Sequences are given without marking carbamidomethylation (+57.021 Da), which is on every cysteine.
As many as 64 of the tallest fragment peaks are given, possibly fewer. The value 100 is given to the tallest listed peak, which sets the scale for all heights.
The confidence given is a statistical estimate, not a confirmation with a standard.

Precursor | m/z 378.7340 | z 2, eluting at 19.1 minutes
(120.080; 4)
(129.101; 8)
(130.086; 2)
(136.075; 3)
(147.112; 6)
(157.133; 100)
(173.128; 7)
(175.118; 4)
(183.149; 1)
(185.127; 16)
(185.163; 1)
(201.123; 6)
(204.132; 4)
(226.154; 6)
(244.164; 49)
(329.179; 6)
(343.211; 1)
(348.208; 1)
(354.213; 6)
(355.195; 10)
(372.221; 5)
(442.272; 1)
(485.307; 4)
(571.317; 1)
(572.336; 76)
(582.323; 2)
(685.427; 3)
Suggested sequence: AISIQPK
Estimated probability: 99%
Mods: none; Formula: C34H61N9O10; Calculated mass: 755.4541 Da; Intensity explained: 93%; Bonds covered: 6 of 6; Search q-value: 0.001; Protein: TPR_REGION domain-containing protein (rmd-2, Q8MQB5); Residues: 266-272; Measured neutral mass: 755.453 Da
Peak assignments: y1-H2O at 129.101, y1-NH3 at 130.086, y1 at 147.112, a2 at 157.133, internal IS-CO at 173.128, b2 at 185.127, internal IS at 201.123, y2-H2O at 226.154, y2 at 244.164, internal SIQ at 329.179, y6^2 at 343.211, y3-H2O at 354.213, y3-NH3 at 355.195, y3 at 372.221, y4 at 485.307, y5 at 572.336, y6 at 685.427

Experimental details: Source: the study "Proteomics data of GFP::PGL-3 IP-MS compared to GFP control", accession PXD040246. The sample was taken from Caenorhabditis elegans. Sample conditions: material: embryos; treatment: heat stress (26 °C); extract: GFP-Trap immunoprecipitation. Digestion protease: trypsin. Precursors were fragmented using HCD; instrument: Orbitrap Exploris 480.